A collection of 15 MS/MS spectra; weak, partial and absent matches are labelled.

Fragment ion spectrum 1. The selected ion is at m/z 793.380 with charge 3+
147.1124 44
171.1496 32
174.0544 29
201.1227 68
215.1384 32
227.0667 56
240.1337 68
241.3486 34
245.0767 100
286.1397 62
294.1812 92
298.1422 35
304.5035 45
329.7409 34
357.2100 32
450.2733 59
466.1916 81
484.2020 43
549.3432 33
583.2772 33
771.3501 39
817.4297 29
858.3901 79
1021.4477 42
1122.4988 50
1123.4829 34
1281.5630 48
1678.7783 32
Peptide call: EDVGTVVGIDLGTTYSC[+119.0041]VGVFK (possible)
Marked peaks:
147.11,y1
294.18,y2
450.27,y4
549.34,y5
771.35,y6
858.39,y7
1021.45,y8
1122.50,y9
1678.78,y15
245.08,b2
227.07,b2-H2O
484.20,b5-H2O
583.28,b6-H2O
201.12,int(TV)
286.14,int(GID)

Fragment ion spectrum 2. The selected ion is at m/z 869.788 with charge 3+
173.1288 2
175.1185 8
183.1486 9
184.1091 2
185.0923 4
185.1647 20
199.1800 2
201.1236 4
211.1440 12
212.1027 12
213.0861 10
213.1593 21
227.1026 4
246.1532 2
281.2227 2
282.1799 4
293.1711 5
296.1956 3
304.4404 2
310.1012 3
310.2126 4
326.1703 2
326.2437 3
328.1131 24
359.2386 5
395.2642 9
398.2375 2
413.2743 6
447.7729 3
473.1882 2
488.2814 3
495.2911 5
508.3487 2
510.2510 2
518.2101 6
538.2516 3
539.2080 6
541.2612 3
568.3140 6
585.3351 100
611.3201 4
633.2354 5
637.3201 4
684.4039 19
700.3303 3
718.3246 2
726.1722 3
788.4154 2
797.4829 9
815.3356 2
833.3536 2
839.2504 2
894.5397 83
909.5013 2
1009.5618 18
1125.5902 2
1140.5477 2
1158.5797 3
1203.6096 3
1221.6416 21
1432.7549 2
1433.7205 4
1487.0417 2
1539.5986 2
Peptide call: unidentified

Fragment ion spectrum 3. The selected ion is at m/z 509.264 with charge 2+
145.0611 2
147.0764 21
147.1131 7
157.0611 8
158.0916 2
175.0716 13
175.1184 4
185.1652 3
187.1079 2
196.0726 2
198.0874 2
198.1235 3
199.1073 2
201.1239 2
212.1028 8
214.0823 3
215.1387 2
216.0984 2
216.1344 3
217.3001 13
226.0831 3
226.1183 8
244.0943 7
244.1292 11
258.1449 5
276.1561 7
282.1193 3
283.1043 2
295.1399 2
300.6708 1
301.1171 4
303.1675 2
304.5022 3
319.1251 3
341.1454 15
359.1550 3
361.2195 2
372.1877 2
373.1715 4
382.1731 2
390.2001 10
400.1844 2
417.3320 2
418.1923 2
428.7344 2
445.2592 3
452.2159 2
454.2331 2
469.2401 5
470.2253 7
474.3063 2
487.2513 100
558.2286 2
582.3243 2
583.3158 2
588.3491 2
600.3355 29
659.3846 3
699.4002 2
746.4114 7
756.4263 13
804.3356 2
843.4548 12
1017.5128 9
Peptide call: SSSGVIPNEK (confident)
Modified residues: none | Calculated mass: 1016.5138 Da | Protein's organism: Homo sapiens | Residues whose order the peaks leave open: none
Marked peaks:
147.11,y1
276.16,y2
390.20,y3
487.25,y4
600.34,y5
300.67,y5^2
699.40,y6
756.43,y7
843.45,y8
175.07,b2
319.13,b4
418.19,b5
258.14,y2-H2O
372.19,y3-H2O
373.17,y3-NH3
469.24,y4-H2O
470.23,y4-NH3
582.32,y5-H2O
157.06,b2-H2O
244.09,b3-H2O
301.12,b4-H2O
400.18,b5-H2O
147.08,a2
145.06,int(SG)
212.10,int(PN)
226.12,int(SGV-H2O)
244.13,int(SGV)
341.15,int(PNE)
454.23,int(IPNE)

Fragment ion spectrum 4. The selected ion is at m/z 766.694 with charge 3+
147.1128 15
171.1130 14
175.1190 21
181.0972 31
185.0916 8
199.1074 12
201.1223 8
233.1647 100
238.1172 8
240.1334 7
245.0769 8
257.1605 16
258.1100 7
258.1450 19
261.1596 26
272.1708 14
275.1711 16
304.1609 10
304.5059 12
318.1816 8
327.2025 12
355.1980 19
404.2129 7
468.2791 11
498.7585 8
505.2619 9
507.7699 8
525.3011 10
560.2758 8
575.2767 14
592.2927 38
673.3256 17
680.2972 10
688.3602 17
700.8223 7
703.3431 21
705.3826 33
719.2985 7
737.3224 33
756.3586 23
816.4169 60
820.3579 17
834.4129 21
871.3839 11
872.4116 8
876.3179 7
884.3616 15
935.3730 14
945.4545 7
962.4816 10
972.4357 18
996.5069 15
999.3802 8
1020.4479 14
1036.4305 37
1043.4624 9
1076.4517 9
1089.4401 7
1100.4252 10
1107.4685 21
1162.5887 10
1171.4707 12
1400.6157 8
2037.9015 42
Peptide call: IPSAVGYQPTLATDM[+31.9898]GTMQER (possible); alternatively IPSAVGYQPTLATDMGTM[+31.9898]QER (possible)
Same sequence; the site is what is uncertain.
Protein's organism: Homo sapiens
Marked peaks (best match):
175.12,y1
304.16,y2
884.36,y7
999.38,y8
1100.43,y9
1171.47,y10
468.28,b5
525.30,b6
688.36,b7
816.42,b8
996.51,b10-H2O
Another precursor seems to contribute: FLGSDEEDKDSLQELSTEQK (3+, m/z 766.69): y1 147.11, b2 261.16, y2 275.17, b3 318.18, y3 404.21, y4 505.26, y5 592.29, y7 834.41, y10 1162.59, y18 2037.90

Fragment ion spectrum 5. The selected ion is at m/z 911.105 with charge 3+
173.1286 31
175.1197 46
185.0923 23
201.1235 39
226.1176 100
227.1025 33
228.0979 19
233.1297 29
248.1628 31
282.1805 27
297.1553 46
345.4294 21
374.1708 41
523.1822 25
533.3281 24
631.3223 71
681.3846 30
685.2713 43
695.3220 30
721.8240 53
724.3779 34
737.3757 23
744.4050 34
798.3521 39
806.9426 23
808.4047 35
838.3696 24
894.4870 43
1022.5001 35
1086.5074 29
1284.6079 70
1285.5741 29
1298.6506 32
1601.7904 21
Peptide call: none found

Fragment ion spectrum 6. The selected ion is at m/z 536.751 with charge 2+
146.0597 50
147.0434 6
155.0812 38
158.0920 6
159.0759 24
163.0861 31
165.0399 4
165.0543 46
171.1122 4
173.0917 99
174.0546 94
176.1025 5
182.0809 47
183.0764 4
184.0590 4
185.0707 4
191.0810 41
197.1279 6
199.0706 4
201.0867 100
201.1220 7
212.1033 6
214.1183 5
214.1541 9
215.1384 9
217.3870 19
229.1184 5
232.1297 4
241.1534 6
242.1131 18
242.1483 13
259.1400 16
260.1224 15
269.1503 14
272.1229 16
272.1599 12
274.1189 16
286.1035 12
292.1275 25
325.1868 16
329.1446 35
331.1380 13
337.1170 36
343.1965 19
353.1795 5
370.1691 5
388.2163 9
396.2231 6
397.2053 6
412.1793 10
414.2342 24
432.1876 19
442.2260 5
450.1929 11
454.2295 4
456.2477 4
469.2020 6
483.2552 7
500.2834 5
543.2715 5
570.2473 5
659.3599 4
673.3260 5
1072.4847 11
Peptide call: GPFELEAFY (possible)
Marked peaks:
182.08,y1
329.14,y2
155.08,b2
673.33,b6

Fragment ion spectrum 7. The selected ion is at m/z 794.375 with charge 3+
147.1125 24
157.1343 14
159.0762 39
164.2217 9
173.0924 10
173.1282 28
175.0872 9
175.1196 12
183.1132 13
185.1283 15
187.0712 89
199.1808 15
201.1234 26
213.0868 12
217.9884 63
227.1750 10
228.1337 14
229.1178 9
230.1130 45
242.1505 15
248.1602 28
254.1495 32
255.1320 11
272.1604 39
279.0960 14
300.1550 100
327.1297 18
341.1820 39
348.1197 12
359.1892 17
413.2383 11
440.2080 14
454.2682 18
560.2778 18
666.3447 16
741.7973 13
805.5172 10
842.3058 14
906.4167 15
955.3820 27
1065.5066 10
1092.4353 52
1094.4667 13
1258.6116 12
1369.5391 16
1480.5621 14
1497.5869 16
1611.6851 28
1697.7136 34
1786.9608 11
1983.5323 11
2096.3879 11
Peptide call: DALLSALSIQNYHLEC[+119.0041]NETK (possible)
Marked peaks:
147.11,y1
248.16,y2
842.31,y6
955.38,y7
1092.44,y8
1369.54,y10
1697.71,y13
187.07,b2
300.16,b3
413.24,b4
359.19,y3-H2O
1480.56,y11-NH3
159.08,a2
272.16,a3
157.13,int(AL-CO)
173.13,int(LS-CO)
183.11,int(LS-H2O)
185.13,int(AL)
199.18,int(LL-CO)
201.12,int(LS)
227.18,int(LL)
242.15,int(IQ)

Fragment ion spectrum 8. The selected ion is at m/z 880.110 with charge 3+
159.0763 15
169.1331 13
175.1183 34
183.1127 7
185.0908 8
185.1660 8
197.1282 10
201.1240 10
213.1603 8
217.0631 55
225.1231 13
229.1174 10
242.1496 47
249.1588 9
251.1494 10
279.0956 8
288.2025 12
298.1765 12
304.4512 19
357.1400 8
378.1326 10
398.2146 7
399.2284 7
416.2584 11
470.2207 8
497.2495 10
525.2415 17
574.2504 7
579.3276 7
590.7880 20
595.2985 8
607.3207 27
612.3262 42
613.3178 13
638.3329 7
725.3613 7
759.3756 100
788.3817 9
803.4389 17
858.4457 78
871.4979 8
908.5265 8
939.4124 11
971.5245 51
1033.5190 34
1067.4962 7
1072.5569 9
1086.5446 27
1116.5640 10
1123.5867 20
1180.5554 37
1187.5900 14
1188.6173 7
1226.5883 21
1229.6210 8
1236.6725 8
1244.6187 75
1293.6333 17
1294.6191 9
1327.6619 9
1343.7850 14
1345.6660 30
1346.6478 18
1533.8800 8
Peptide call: unassigned

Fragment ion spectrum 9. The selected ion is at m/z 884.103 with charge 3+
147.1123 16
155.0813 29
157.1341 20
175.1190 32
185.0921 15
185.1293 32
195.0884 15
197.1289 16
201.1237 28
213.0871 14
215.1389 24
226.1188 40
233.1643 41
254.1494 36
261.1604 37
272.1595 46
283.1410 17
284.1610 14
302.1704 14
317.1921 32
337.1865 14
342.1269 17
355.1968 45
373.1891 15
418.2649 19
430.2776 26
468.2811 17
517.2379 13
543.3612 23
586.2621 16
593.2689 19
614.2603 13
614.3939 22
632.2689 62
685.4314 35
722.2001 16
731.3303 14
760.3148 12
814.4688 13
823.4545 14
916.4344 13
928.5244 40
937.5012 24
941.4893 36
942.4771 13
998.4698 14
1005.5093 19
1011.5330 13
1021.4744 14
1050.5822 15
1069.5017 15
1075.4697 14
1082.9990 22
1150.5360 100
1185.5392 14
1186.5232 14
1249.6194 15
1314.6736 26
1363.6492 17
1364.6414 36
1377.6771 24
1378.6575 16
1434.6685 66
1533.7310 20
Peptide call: LASLTPGFSGADVANVC[+119.0041]NEAALIAAR (possible)
Marked peaks:
175.12,y1
317.19,y3
430.28,y4
543.36,y5
614.39,y6
685.43,y7
814.47,y8
928.52,y9
1150.54,y10
1249.62,y11
1363.65,y12
1434.67,y13
1533.73,y14
1083.00,y21^2
185.13,b2
272.16,b3
254.15,b3-H2O
468.28,b5-H2O
157.13,a2
284.16,int(SLT-H2O)
302.17,int(SLT)
517.24,int(PGFSGA)

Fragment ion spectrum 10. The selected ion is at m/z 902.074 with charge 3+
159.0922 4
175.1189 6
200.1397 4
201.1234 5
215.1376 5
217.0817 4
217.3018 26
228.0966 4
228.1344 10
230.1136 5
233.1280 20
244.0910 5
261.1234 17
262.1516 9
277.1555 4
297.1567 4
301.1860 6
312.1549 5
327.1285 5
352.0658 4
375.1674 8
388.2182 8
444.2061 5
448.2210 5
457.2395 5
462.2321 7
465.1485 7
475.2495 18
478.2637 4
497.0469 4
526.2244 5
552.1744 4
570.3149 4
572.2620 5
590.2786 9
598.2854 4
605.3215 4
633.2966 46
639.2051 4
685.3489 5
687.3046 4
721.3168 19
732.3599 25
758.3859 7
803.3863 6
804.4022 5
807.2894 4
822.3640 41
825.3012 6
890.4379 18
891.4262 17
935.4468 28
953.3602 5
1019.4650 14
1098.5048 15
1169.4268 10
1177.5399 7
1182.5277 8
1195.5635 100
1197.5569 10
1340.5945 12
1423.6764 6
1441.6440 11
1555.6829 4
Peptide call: C[+119.0041]ELSSSVQTDINLPYLTMDSSGPK (possible)
Marked peaks:
301.19,y3
388.22,y4
475.25,y5
590.28,y6
721.32,y7
822.36,y8
935.45,y9
1098.50,y10
1195.56,y11
598.29,y11^2
352.07,b2
465.15,b3
552.17,b4
639.21,b5
825.30,b7
953.36,b8
1169.43,b10
457.24,y5-H2O
572.26,y6-H2O
1177.54,y11-H2O
807.29,b7-H2O
200.14,int(VQ-CO)
201.12,int(LS)
215.14,int(LT)
217.08,int(TD)
228.13,int(VQ)
230.11,int(QT)
233.13,int(PY-CO)
261.12,int(PY)
277.16,int(YL)
444.21,int(VQTD)

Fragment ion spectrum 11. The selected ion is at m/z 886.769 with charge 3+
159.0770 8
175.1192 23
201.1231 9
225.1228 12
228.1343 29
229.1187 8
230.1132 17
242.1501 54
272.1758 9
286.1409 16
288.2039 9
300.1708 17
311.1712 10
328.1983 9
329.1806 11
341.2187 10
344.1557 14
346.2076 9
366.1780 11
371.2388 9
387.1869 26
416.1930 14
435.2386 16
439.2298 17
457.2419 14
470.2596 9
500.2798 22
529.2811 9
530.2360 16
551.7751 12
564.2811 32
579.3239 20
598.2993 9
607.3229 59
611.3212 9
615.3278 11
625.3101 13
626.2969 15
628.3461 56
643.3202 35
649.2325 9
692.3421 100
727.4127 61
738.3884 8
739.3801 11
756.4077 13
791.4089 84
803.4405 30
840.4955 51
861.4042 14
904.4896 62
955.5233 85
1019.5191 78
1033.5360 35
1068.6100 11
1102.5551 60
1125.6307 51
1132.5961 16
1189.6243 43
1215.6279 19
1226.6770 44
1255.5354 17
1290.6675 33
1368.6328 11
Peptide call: LQVEHPVTEC[+119.0041]ITGLDLVQEM[+15.9949]IR (possible)
Marked peaks:
175.12,y1
288.20,y2
435.24,y3
564.28,y4
692.34,y5
791.41,y6
1019.52,y8
1132.60,y9
1189.62,y10
1290.67,y11
242.15,b2
341.22,b3
470.26,b4
607.32,b5
803.44,b7
904.49,b8
1033.54,b9
1255.54,b10
1368.63,b11
371.24,y3-CH4SO
500.28,y4-CH4SO
628.35,y5-CH4SO
727.41,y6-CH4SO
840.50,y7-CH4SO
955.52,y8-CH4SO
1068.61,y9-CH4SO
1125.63,y10-CH4SO
1226.68,y11-CH4SO
225.12,b2-NH3
579.32,a5
159.08,int(TG)
201.12,int(VT)
228.13,int(QV)
229.12,int(VE)
286.14,int(GLD)
366.18,int(VEH)
387.19,int(TGLD)
649.23,int(PVTEC[+119.0041])

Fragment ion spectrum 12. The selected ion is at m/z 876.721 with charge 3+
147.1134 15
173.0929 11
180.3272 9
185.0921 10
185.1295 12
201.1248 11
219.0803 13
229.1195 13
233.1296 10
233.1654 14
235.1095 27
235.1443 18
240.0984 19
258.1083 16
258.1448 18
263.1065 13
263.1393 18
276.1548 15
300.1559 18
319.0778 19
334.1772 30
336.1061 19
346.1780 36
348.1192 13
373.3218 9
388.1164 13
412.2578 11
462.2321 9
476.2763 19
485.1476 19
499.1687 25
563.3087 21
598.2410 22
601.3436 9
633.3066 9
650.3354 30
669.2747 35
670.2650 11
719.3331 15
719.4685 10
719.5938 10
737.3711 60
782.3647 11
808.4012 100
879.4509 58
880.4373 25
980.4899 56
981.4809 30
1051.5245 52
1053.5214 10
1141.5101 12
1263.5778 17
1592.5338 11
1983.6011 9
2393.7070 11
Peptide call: LC[+119.0041]YVALDFEQEM[+15.9949]ATAASSSSLEK (possible)
Marked peaks:
147.11,y1
276.15,y2
476.28,y4
563.31,y5
650.34,y6
737.37,y7
808.40,y8
879.45,y9
980.49,y10
1051.52,y11
336.11,b2
499.17,b3
598.24,b4
669.27,b5
782.36,b6
258.14,y2-H2O
633.31,y6-NH3
719.33,y14-H2O^2
173.09,int(AT)
185.13,int(AL)
201.12,int(SL)
219.08,int(M[+15.9949]A)
229.12,int(LD)
235.14,int(YV-CO)
240.10,int(EQ-H2O)
258.11,int(EQ)
263.14,int(YV)
300.16,int(ALD)
334.18,int(YVA)

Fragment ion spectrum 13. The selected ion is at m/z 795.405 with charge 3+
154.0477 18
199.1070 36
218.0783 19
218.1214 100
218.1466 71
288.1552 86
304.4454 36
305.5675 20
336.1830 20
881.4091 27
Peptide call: unassigned

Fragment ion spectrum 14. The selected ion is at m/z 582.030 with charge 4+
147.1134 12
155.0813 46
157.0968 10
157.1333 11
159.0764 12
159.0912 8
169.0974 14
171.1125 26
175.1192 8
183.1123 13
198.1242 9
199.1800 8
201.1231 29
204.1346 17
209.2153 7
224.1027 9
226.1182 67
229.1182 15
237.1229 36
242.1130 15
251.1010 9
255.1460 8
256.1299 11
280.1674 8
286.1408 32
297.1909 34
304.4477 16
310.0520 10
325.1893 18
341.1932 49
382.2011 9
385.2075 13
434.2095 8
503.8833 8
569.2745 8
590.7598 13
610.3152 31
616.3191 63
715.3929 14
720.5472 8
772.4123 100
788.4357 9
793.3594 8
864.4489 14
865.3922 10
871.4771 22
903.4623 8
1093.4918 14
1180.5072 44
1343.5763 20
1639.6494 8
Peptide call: GPAVGIDLGTTYSC[+119.0041]VGVFQHGK (possible)
Marked peaks:
147.11,y1
204.13,y2
341.19,y3
616.32,y5
715.39,y6
772.41,y7
871.48,y8
1093.49,y9
1180.51,y10
590.76,y10^2
1343.58,y11
155.08,b2
226.12,b3
325.19,b4
382.20,b5
610.32,b7
198.12,a3
297.19,a4
157.10,int(VG)
159.08,int(GT)
169.10,int(PA)
171.11,int(AV)
201.12,int(ID-CO)
229.12,int(ID)
251.10,int(YS)
286.14,int(GID)
310.05,int(SC[+119.0041])
385.21,int(VGID)

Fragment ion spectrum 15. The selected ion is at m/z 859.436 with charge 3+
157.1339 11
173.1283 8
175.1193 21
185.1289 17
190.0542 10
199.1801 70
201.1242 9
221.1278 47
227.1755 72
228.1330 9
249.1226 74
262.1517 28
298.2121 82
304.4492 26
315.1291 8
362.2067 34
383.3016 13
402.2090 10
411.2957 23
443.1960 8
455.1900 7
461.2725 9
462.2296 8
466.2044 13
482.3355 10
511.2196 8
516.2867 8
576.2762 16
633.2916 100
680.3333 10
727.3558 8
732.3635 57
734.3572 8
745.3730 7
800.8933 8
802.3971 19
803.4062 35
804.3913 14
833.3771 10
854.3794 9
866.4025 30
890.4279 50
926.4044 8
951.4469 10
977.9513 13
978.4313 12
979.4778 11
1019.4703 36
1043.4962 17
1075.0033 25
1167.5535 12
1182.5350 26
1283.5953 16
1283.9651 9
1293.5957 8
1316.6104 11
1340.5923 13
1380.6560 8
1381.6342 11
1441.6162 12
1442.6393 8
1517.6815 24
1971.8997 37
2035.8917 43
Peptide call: LAIW[+31.9898]DTAGQERFRTLTPSYYR (possible)
Marked peaks:
175.12,y1
185.13,b2
298.21,b3
516.29,b4
732.36,b6
803.41,b7
157.13,a2

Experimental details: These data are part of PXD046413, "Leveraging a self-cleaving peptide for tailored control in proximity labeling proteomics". The sample derives from Homo sapiens. Enzyme: trypsin. The mass spectrometer used for acquisition was Q Exactive HF. Multiply charged fragments may be listed at their singly charged m/z, since the data were charge-deconvoluted.